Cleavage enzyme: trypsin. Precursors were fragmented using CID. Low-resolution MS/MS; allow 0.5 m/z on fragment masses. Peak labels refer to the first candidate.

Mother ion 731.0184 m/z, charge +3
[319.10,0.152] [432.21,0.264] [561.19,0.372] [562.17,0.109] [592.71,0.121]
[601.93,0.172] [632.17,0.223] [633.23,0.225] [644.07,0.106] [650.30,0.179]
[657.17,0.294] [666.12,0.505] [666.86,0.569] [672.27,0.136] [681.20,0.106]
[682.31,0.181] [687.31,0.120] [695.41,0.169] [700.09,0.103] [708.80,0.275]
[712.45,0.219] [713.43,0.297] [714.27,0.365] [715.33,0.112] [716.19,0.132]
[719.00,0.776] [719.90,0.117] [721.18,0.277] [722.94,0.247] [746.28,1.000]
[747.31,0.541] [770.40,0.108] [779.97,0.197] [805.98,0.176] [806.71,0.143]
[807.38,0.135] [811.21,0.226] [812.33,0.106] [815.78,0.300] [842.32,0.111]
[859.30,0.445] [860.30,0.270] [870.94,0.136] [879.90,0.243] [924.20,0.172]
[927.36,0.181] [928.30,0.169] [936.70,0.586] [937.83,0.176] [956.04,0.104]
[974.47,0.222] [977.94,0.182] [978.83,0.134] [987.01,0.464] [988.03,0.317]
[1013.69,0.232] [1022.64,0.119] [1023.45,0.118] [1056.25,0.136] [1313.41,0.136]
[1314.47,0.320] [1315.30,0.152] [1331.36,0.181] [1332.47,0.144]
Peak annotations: y3 319.10 | y4 432.21 | y5 561.19 | y6 632.17 | y7 746.28 | y12^2 681.20 | y17^2 974.47 | b10^2 601.93 | b11 1331.36 | b11^2 666.12 | b12^2 722.94 | b13^2 779.97 | b14^2 815.78 | b15^2 879.90 | b16^2 936.70 | b17^2 987.01 | y8-17 842.32 | b10-18^2 592.71 | b11-18 1313.41 | b11-18^2 657.17 | b15-18^2 870.94 | b17-18^2 977.94 | a6 or y12-18^2 672.27 | y8 or y15^2 859.30 | b16-18^2 or b8-17 927.36 | y5+i 562.17 | y7+i 747.31 | b11+i 1332.47
Best match: ELTERAEDEEEINAELTAK at M+1, 90%
Modified residues: none
Molecular formula: C90H148N24O39
Bonds covered: 10 of 18
Neutral mass: 2190.033 Da (M+1 peak)
Order not shown by the fragments: E1-L2, T3-E7, D8-E10, A18-K19